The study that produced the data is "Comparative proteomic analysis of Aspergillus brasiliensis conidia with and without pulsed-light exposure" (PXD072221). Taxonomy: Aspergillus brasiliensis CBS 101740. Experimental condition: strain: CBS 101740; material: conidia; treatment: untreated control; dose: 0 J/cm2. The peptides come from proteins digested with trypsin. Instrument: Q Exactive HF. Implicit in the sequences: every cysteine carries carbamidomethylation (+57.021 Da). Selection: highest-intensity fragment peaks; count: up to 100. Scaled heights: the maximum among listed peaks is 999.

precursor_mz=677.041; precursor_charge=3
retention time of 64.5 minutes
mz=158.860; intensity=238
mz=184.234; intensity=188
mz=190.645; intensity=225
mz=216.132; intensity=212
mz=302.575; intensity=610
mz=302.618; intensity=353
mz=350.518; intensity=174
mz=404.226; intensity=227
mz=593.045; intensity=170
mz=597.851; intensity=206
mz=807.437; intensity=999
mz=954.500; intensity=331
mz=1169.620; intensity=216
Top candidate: FGKVDSLLSKFPTSLYAR (0.60)
Measured neutral mass: 2028.101 Da
Annotation: 404.226 [y(7)++], 807.437 [y(7)], 954.500 [y(8)], 1169.620 [y(10)]